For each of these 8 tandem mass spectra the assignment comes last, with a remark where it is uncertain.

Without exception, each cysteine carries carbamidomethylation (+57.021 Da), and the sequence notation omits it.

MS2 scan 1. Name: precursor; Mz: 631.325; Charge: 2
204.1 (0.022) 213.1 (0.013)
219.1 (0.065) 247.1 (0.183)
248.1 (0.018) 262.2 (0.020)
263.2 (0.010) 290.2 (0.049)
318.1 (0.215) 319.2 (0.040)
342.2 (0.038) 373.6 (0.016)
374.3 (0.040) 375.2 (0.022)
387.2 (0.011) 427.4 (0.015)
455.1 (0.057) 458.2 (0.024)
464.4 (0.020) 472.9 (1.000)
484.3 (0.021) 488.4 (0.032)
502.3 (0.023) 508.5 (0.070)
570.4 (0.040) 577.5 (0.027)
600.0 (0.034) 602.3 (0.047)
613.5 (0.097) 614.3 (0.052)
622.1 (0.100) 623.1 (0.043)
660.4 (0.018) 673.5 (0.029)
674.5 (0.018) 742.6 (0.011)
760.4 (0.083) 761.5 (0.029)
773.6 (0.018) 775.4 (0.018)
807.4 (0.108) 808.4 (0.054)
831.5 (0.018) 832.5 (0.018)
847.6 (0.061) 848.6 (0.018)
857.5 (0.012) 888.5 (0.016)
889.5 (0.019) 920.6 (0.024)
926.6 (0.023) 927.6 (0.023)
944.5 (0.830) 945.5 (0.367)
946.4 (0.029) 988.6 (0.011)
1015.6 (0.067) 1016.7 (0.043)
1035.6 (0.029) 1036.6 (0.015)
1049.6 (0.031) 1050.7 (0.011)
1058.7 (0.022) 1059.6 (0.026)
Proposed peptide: [+26.0157]-YGAPSSADLGLGK
ID confidence: highly likely
Labelled peaks:
204.1 (0.022)[y2] 213.1 (0.013)[unassigned]
219.1 (0.065)[a2] 247.1 (0.183)[b2]
248.1 (0.018)[unassigned] 262.2 (0.020)[unassigned]
263.2 (0.010)[unassigned] 290.2 (0.049)[a3]
318.1 (0.215)[b3] 319.2 (0.040)[unassigned]
342.2 (0.038)[unassigned] 373.6 (0.016)[unassigned]
374.3 (0.040)[y4] 375.2 (0.022)[unassigned]
387.2 (0.011)[unassigned] 427.4 (0.015)[unassigned]
455.1 (0.057)[unassigned] 458.2 (0.024)[unassigned]
464.4 (0.020)[unassigned] 472.9 (1.000)[y10 2+]
484.3 (0.021)[b5-H2O] 488.4 (0.032)[unassigned]
502.3 (0.023)[b5] 508.5 (0.070)[y11 2+]
570.4 (0.040)[unassigned] 577.5 (0.027)[unassigned]
600.0 (0.034)[unassigned] 602.3 (0.047)[y6]
613.5 (0.097)[unassigned] 614.3 (0.052)[unassigned]
622.1 (0.100)[precursor-H2O 2+] 623.1 (0.043)[unassigned]
660.4 (0.018)[unassigned] 673.5 (0.029)[y7]
674.5 (0.018)[unassigned] 742.6 (0.011)[unassigned]
760.4 (0.083)[y8] 761.5 (0.029)[y8 isotope]
773.6 (0.018)[unassigned] 775.4 (0.018)[unassigned]
807.4 (0.108)[unassigned] 808.4 (0.054)[unassigned]
831.5 (0.018)[unassigned] 832.5 (0.018)[unassigned]
847.6 (0.061)[y9] 848.6 (0.018)[y9 isotope]
857.5 (0.012)[unassigned] 888.5 (0.016)[unassigned]
889.5 (0.019)[unassigned] 920.6 (0.024)[unassigned]
926.6 (0.023)[y10-H2O] 927.6 (0.023)[unassigned]
944.5 (0.830)[y10] 945.5 (0.367)[unassigned]
946.4 (0.029)[unassigned] 988.6 (0.011)[unassigned]
1015.6 (0.067)[y11] 1016.7 (0.043)[y11 isotope]
1035.6 (0.029)[unassigned] 1036.6 (0.015)[unassigned]
1049.6 (0.031)[unassigned] 1050.7 (0.011)[unassigned]
1058.7 (0.022)[b11] 1059.6 (0.026)[unassigned]

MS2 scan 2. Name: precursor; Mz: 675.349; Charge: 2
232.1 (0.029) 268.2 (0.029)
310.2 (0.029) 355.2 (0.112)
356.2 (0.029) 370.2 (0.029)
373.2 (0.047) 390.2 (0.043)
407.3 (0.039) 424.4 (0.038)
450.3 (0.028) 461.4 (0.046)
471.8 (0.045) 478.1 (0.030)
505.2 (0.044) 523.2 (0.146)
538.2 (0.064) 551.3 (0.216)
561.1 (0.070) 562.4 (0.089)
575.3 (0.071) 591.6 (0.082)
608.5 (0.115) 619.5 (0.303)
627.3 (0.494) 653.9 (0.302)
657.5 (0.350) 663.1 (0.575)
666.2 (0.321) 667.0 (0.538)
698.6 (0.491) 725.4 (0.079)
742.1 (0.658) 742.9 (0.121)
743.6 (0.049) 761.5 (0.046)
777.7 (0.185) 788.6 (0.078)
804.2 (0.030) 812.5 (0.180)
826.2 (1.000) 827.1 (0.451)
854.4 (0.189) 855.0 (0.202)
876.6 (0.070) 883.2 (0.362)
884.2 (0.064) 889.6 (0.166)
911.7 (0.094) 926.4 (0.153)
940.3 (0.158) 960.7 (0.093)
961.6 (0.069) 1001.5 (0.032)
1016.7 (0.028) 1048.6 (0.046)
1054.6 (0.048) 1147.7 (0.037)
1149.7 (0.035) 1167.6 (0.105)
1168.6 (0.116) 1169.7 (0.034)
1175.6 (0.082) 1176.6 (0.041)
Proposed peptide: [+26.0157]-RLQNSYTASQR
ID confidence: more likely than not
Labelled peaks:
232.1 (0.029)[unassigned] 268.2 (0.029)[a2]
310.2 (0.029)[unassigned] 355.2 (0.112)[unassigned]
356.2 (0.029)[unassigned] 370.2 (0.029)[unassigned]
373.2 (0.047)[y3-NH3] 390.2 (0.043)[y3]
407.3 (0.039)[b3-NH3] 424.4 (0.038)[b3]
450.3 (0.028)[unassigned] 461.4 (0.046)[y4]
471.8 (0.045)[unassigned] 478.1 (0.030)[unassigned]
505.2 (0.044)[unassigned] 523.2 (0.146)[unassigned]
538.2 (0.064)[b4] 551.3 (0.216)[unassigned]
561.1 (0.070)[unassigned] 562.4 (0.089)[y5]
575.3 (0.071)[unassigned] 591.6 (0.082)[unassigned]
608.5 (0.115)[b5-NH3] 619.5 (0.303)[unassigned]
627.3 (0.494)[unassigned] 653.9 (0.302)[unassigned]
657.5 (0.350)[unassigned] 663.1 (0.575)[unassigned]
666.2 (0.321)[precursor-H2O 2+] 667.0 (0.538)[unassigned]
698.6 (0.491)[unassigned] 725.4 (0.079)[y6]
742.1 (0.658)[unassigned] 742.9 (0.121)[unassigned]
743.6 (0.049)[unassigned] 761.5 (0.046)[unassigned]
777.7 (0.185)[unassigned] 788.6 (0.078)[b6]
804.2 (0.030)[unassigned] 812.5 (0.180)[y7]
826.2 (1.000)[unassigned] 827.1 (0.451)[unassigned]
854.4 (0.189)[unassigned] 855.0 (0.202)[unassigned]
876.6 (0.070)[unassigned] 883.2 (0.362)[unassigned]
884.2 (0.064)[unassigned] 889.6 (0.166)[b7]
911.7 (0.094)[unassigned] 926.4 (0.153)[y8]
940.3 (0.158)[unassigned] 960.7 (0.093)[b8]
961.6 (0.069)[b8 isotope] 1001.5 (0.032)[unassigned]
1016.7 (0.028)[unassigned] 1048.6 (0.046)[unassigned]
1054.6 (0.048)[y9] 1147.7 (0.037)[a10]
1149.7 (0.035)[y10-H2O] 1167.6 (0.105)[y10]
1168.6 (0.116)[unassigned] 1169.7 (0.034)[unassigned]
1175.6 (0.082)[b10] 1176.6 (0.041)[b10 isotope]

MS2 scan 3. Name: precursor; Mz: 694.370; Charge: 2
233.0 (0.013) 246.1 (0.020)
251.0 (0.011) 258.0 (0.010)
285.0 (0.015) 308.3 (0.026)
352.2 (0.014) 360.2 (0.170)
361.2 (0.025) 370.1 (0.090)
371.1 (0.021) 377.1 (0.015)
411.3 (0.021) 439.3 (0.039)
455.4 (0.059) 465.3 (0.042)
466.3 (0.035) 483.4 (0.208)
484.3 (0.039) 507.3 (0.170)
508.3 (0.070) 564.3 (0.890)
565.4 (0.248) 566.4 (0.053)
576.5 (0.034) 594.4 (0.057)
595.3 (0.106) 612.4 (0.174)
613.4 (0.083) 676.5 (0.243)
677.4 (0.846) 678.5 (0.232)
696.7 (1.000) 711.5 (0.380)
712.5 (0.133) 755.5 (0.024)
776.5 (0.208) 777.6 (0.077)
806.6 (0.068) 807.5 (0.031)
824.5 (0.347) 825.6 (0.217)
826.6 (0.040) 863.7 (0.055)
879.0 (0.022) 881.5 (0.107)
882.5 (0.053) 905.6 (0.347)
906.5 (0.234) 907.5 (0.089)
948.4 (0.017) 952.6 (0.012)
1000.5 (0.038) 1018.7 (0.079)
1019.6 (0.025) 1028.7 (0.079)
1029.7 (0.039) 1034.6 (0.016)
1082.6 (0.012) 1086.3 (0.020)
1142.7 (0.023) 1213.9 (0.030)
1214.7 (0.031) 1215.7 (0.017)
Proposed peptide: [+42.0106]-VGGNIEVLGFNAR
ID confidence: highly likely
Labelled peaks:
233.0 (0.013)[unassigned] 246.1 (0.020)[y2]
251.0 (0.011)[unassigned] 258.0 (0.010)[unassigned]
285.0 (0.015)[unassigned] 308.3 (0.026)[unassigned]
352.2 (0.014)[b4-H2O] 360.2 (0.170)[y3]
361.2 (0.025)[y3 isotope] 370.1 (0.090)[b4]
371.1 (0.021)[b4 isotope] 377.1 (0.015)[unassigned]
411.3 (0.021)[unassigned] 439.3 (0.039)[unassigned]
455.4 (0.059)[a5] 465.3 (0.042)[b5-H2O]
466.3 (0.035)[unassigned] 483.4 (0.208)[b5]
484.3 (0.039)[b5 isotope] 507.3 (0.170)[y4]
508.3 (0.070)[y4 isotope] 564.3 (0.890)[y5]
565.4 (0.248)[y5 isotope] 566.4 (0.053)[unassigned]
576.5 (0.034)[unassigned] 594.4 (0.057)[b6-H2O]
595.3 (0.106)[b6-NH3] 612.4 (0.174)[b6]
613.4 (0.083)[b6 isotope] 676.5 (0.243)[unassigned]
677.4 (0.846)[y6] 678.5 (0.232)[y6 isotope]
696.7 (1.000)[unassigned] 711.5 (0.380)[b7]
712.5 (0.133)[b7 isotope] 755.5 (0.024)[unassigned]
776.5 (0.208)[y7] 777.6 (0.077)[y7 isotope]
806.6 (0.068)[b8-H2O] 807.5 (0.031)[unassigned]
824.5 (0.347)[b8] 825.6 (0.217)[b8 isotope]
826.6 (0.040)[unassigned] 863.7 (0.055)[unassigned]
879.0 (0.022)[unassigned] 881.5 (0.107)[b9]
882.5 (0.053)[b9 isotope] 905.6 (0.347)[y8]
906.5 (0.234)[y8 isotope] 907.5 (0.089)[unassigned]
948.4 (0.017)[unassigned] 952.6 (0.012)[unassigned]
1000.5 (0.038)[unassigned] 1018.7 (0.079)[y9]
1019.6 (0.025)[y9 isotope] 1028.7 (0.079)[b10]
1029.7 (0.039)[b10 isotope] 1034.6 (0.016)[unassigned]
1082.6 (0.012)[unassigned] 1086.3 (0.020)[unassigned]
1142.7 (0.023)[b11] 1213.9 (0.030)[unassigned]
1214.7 (0.031)[unassigned] 1215.7 (0.017)[unassigned]

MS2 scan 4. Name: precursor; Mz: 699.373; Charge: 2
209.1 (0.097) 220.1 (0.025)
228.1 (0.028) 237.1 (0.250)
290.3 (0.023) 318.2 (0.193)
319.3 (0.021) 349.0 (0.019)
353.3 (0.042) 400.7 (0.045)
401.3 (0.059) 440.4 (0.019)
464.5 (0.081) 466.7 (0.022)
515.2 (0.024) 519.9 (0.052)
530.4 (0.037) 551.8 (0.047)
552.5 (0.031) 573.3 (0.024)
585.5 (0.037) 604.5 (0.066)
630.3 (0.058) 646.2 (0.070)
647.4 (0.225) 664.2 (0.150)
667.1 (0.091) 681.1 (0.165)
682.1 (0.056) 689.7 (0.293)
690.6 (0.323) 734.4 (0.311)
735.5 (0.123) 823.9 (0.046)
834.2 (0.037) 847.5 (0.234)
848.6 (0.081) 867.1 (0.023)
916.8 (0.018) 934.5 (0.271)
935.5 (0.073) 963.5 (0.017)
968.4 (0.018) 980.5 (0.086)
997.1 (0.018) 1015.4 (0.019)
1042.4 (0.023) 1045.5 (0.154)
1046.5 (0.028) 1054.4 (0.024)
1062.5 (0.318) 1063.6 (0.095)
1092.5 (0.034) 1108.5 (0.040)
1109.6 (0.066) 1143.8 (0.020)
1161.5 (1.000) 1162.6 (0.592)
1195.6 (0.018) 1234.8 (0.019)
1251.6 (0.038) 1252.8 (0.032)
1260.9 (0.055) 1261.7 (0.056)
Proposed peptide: HVVQSISTQQE[+14.0157]K
ID confidence: highly likely
Labelled peaks:
209.1 (0.097)[a2] 220.1 (0.025)[b2-NH3]
228.1 (0.028)[unassigned] 237.1 (0.250)[b2]
290.3 (0.023)[unassigned] 318.2 (0.193)[b3-H2O]
319.3 (0.021)[unassigned] 349.0 (0.019)[unassigned]
353.3 (0.042)[unassigned] 400.7 (0.045)[unassigned]
401.3 (0.059)[unassigned] 440.4 (0.019)[unassigned]
464.5 (0.081)[unassigned] 466.7 (0.022)[unassigned]
515.2 (0.024)[unassigned] 519.9 (0.052)[unassigned]
530.4 (0.037)[unassigned] 551.8 (0.047)[unassigned]
552.5 (0.031)[unassigned] 573.3 (0.024)[unassigned]
585.5 (0.037)[unassigned] 604.5 (0.066)[unassigned]
630.3 (0.058)[y5-NH3] 646.2 (0.070)[unassigned]
647.4 (0.225)[y5 or b6-NH3] 664.2 (0.150)[b6]
667.1 (0.091)[unassigned] 681.1 (0.165)[unassigned]
682.1 (0.056)[unassigned] 689.7 (0.293)[unassigned]
690.6 (0.323)[precursor-H2O 2+] 734.4 (0.311)[y6]
735.5 (0.123)[y6 isotope] 823.9 (0.046)[unassigned]
834.2 (0.037)[unassigned] 847.5 (0.234)[y7]
848.6 (0.081)[y7 isotope] 867.1 (0.023)[unassigned]
916.8 (0.018)[unassigned] 934.5 (0.271)[y8]
935.5 (0.073)[y8 isotope] 963.5 (0.017)[b9-NH3]
968.4 (0.018)[unassigned] 980.5 (0.086)[b9]
997.1 (0.018)[unassigned] 1015.4 (0.019)[unassigned]
1042.4 (0.023)[unassigned] 1045.5 (0.154)[y9-NH3]
1046.5 (0.028)[y9-NH3 isotope] 1054.4 (0.024)[unassigned]
1062.5 (0.318)[y9] 1063.6 (0.095)[y9 isotope]
1092.5 (0.034)[unassigned] 1108.5 (0.040)[b10]
1109.6 (0.066)[unassigned] 1143.8 (0.020)[unassigned]
1161.5 (1.000)[y10] 1162.6 (0.592)[y10 isotope]
1195.6 (0.018)[unassigned] 1234.8 (0.019)[unassigned]
1251.6 (0.038)[b11] 1252.8 (0.032)[b11 isotope]
1260.9 (0.055)[unassigned] 1261.7 (0.056)[unassigned]

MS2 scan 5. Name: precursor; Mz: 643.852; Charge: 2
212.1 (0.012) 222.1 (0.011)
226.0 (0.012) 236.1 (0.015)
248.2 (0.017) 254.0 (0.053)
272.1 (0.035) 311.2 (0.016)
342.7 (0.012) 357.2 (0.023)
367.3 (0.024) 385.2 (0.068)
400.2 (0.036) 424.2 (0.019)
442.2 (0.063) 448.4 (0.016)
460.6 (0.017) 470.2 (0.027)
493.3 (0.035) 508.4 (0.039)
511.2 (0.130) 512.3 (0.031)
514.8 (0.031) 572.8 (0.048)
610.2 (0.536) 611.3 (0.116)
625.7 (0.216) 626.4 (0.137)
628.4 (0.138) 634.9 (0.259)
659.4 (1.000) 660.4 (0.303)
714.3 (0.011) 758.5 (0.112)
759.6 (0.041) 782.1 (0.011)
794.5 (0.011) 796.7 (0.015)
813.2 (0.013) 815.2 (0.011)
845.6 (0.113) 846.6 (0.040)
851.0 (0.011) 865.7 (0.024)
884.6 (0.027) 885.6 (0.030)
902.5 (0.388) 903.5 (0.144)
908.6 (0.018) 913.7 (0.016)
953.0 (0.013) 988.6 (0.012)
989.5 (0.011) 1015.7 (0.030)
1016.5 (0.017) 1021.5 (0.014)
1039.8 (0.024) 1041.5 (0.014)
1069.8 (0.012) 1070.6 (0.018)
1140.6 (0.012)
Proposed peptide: [+42.0106]-GTALGSVPGGSITK
ID confidence: more likely than not
Labelled peaks:
212.1 (0.012)[unassigned] 222.1 (0.011)[unassigned]
226.0 (0.012)[unassigned] 236.1 (0.015)[unassigned]
248.2 (0.017)[unassigned] 254.0 (0.053)[b3-H2O]
272.1 (0.035)[b3] 311.2 (0.016)[unassigned]
342.7 (0.012)[unassigned] 357.2 (0.023)[a4]
367.3 (0.024)[b4-H2O] 385.2 (0.068)[b4]
400.2 (0.036)[unassigned] 424.2 (0.019)[unassigned]
442.2 (0.063)[b5] 448.4 (0.016)[unassigned]
460.6 (0.017)[unassigned] 470.2 (0.027)[unassigned]
493.3 (0.035)[unassigned] 508.4 (0.039)[y11 2+]
511.2 (0.130)[b6-H2O] 512.3 (0.031)[b6-H2O isotope]
514.8 (0.031)[unassigned] 572.8 (0.048)[unassigned]
610.2 (0.536)[unassigned] 611.3 (0.116)[unassigned]
625.7 (0.216)[unassigned] 626.4 (0.137)[unassigned]
628.4 (0.138)[b7] 634.9 (0.259)[precursor-H2O 2+]
659.4 (1.000)[y7] 660.4 (0.303)[y7 isotope]
714.3 (0.011)[unassigned] 758.5 (0.112)[y8]
759.6 (0.041)[y8 isotope] 782.1 (0.011)[unassigned]
794.5 (0.011)[unassigned] 796.7 (0.015)[unassigned]
813.2 (0.013)[unassigned] 815.2 (0.011)[unassigned]
845.6 (0.113)[y9] 846.6 (0.040)[y9 isotope]
851.0 (0.011)[unassigned] 865.7 (0.024)[unassigned]
884.6 (0.027)[y10-H2O] 885.6 (0.030)[unassigned]
902.5 (0.388)[y10] 903.5 (0.144)[y10 isotope]
908.6 (0.018)[unassigned] 913.7 (0.016)[unassigned]
953.0 (0.013)[unassigned] 988.6 (0.012)[unassigned]
989.5 (0.011)[unassigned] 1015.7 (0.030)[y11]
1016.5 (0.017)[y11 isotope] 1021.5 (0.014)[unassigned]
1039.8 (0.024)[unassigned] 1041.5 (0.014)[unassigned]
1069.8 (0.012)[unassigned] 1070.6 (0.018)[unassigned]
1140.6 (0.012)[unassigned]

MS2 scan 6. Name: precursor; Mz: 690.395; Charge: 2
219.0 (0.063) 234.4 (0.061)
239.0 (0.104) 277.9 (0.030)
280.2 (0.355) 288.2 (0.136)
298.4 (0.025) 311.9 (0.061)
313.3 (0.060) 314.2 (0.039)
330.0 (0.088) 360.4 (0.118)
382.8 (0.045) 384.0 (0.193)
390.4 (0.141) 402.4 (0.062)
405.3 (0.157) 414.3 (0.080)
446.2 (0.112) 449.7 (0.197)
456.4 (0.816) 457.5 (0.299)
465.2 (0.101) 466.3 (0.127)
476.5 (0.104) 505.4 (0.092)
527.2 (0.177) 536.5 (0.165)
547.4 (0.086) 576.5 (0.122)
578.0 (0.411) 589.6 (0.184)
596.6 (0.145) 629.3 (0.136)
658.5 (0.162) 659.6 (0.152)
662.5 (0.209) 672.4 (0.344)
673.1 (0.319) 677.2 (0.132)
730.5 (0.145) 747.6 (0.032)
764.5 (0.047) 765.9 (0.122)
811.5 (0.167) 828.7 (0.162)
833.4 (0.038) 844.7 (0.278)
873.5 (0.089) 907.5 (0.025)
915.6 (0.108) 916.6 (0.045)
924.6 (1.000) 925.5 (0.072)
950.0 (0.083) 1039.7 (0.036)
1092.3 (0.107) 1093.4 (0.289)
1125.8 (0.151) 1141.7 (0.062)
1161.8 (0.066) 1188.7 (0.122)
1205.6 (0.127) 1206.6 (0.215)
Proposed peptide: [+26.0157]-LVILANNCPALR
ID confidence: highly likely
Labelled peaks:
219.0 (0.063)[unassigned] 234.4 (0.061)[unassigned]
239.0 (0.104)[unassigned] 277.9 (0.030)[unassigned]
280.2 (0.355)[unassigned] 288.2 (0.136)[y2]
298.4 (0.025)[unassigned] 311.9 (0.061)[unassigned]
313.3 (0.060)[unassigned] 314.2 (0.039)[unassigned]
330.0 (0.088)[unassigned] 360.4 (0.118)[unassigned]
382.8 (0.045)[unassigned] 384.0 (0.193)[unassigned]
390.4 (0.141)[unassigned] 402.4 (0.062)[unassigned]
405.3 (0.157)[unassigned] 414.3 (0.080)[unassigned]
446.2 (0.112)[unassigned] 449.7 (0.197)[unassigned]
456.4 (0.816)[y4] 457.5 (0.299)[y4 isotope]
465.2 (0.101)[unassigned] 466.3 (0.127)[unassigned]
476.5 (0.104)[unassigned] 505.4 (0.092)[unassigned]
527.2 (0.177)[unassigned] 536.5 (0.165)[b5]
547.4 (0.086)[unassigned] 576.5 (0.122)[unassigned]
578.0 (0.411)[unassigned] 589.6 (0.184)[unassigned]
596.6 (0.145)[unassigned] 629.3 (0.136)[unassigned]
658.5 (0.162)[unassigned] 659.6 (0.152)[unassigned]
662.5 (0.209)[unassigned] 672.4 (0.344)[unassigned]
673.1 (0.319)[unassigned] 677.2 (0.132)[unassigned]
730.5 (0.145)[y6] 747.6 (0.032)[b7-NH3]
764.5 (0.047)[b7] 765.9 (0.122)[unassigned]
811.5 (0.167)[unassigned] 828.7 (0.162)[unassigned]
833.4 (0.038)[unassigned] 844.7 (0.278)[unassigned]
873.5 (0.089)[unassigned] 907.5 (0.025)[b8-NH3]
915.6 (0.108)[y8] 916.6 (0.045)[y8 isotope]
924.6 (1.000)[b8] 925.5 (0.072)[b8 isotope]
950.0 (0.083)[unassigned] 1039.7 (0.036)[unassigned]
1092.3 (0.107)[unassigned] 1093.4 (0.289)[unassigned]
1125.8 (0.151)[unassigned] 1141.7 (0.062)[y10]
1161.8 (0.066)[unassigned] 1188.7 (0.122)[b11-NH3]
1205.6 (0.127)[b11] 1206.6 (0.215)[unassigned]

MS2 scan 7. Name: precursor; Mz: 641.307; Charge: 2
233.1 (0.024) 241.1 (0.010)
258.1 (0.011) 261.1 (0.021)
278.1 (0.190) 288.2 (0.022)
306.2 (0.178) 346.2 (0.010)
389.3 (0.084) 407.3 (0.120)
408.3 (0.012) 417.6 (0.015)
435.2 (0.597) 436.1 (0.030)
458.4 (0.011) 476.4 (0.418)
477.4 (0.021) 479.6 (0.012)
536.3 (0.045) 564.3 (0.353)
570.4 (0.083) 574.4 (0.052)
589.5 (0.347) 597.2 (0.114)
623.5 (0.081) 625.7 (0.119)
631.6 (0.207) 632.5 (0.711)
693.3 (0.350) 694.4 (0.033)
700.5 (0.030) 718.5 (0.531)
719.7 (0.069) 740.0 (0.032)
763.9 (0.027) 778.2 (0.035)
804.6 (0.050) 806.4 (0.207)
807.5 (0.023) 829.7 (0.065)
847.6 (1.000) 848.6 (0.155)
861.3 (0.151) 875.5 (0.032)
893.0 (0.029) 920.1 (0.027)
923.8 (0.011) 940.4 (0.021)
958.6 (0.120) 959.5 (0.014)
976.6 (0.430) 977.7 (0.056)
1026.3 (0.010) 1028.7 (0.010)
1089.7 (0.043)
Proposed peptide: no peptide assigned

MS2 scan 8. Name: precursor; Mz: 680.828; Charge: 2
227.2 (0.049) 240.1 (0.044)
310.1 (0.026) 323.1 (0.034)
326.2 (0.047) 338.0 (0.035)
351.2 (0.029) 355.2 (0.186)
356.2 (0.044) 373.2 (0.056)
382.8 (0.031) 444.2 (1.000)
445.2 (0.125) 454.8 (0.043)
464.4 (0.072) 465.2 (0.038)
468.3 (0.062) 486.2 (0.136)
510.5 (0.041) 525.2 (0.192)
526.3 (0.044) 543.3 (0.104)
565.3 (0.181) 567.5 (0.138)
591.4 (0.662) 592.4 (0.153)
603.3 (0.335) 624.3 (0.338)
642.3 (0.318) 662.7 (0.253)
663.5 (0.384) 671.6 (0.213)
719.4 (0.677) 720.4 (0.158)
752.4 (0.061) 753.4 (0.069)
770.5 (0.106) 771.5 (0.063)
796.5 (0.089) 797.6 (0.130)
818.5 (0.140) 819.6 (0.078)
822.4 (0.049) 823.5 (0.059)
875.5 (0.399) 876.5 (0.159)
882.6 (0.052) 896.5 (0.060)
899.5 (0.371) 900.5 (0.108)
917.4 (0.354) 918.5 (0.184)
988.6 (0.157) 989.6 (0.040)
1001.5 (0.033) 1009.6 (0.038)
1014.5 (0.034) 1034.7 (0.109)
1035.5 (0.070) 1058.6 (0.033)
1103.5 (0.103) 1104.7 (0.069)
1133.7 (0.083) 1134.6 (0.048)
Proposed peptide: [+42.0106]-SQDLGVQFPGDR
ID confidence: more likely than not
Labelled peaks:
227.2 (0.049)[unassigned] 240.1 (0.044)[b2-H2O]
310.1 (0.026)[unassigned] 323.1 (0.034)[unassigned]
326.2 (0.047)[unassigned] 338.0 (0.035)[unassigned]
351.2 (0.029)[unassigned] 355.2 (0.186)[b3-H2O]
356.2 (0.044)[unassigned] 373.2 (0.056)[b3]
382.8 (0.031)[unassigned] 444.2 (1.000)[y4]
445.2 (0.125)[y4 isotope] 454.8 (0.043)[unassigned]
464.4 (0.072)[unassigned] 465.2 (0.038)[unassigned]
468.3 (0.062)[b4-H2O] 486.2 (0.136)[b4]
510.5 (0.041)[unassigned] 525.2 (0.192)[b5-H2O]
526.3 (0.044)[unassigned] 543.3 (0.104)[b5]
565.3 (0.181)[unassigned] 567.5 (0.138)[unassigned]
591.4 (0.662)[y5] 592.4 (0.153)[y5 isotope]
603.3 (0.335)[unassigned] 624.3 (0.338)[b6-H2O]
642.3 (0.318)[b6] 662.7 (0.253)[unassigned]
663.5 (0.384)[unassigned] 671.6 (0.213)[precursor-H2O 2+]
719.4 (0.677)[y6] 720.4 (0.158)[y6 isotope]
752.4 (0.061)[b7-H2O] 753.4 (0.069)[b7-NH3]
770.5 (0.106)[b7] 771.5 (0.063)[b7 isotope]
796.5 (0.089)[unassigned] 797.6 (0.130)[unassigned]
818.5 (0.140)[y7] 819.6 (0.078)[y7 isotope]
822.4 (0.049)[unassigned] 823.5 (0.059)[unassigned]
875.5 (0.399)[y8] 876.5 (0.159)[y8 isotope]
882.6 (0.052)[unassigned] 896.5 (0.060)[unassigned]
899.5 (0.371)[b8-H2O] 900.5 (0.108)[b8-H2O isotope]
917.4 (0.354)[b8] 918.5 (0.184)[b8 isotope]
988.6 (0.157)[y9] 989.6 (0.040)[y9 isotope]
1001.5 (0.033)[unassigned] 1009.6 (0.038)[unassigned]
1014.5 (0.034)[b9] 1034.7 (0.109)[unassigned]
1035.5 (0.070)[unassigned] 1058.6 (0.033)[unassigned]
1103.5 (0.103)[y10] 1104.7 (0.069)[y10 isotope]
1133.7 (0.083)[unassigned] 1134.6 (0.048)[unassigned]

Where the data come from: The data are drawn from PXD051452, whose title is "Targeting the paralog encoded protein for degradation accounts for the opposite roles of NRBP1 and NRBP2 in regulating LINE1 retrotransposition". The material is from Homo sapiens. Proteolysis: trypsin. Fragment m/z values are accurate only to about 0.5.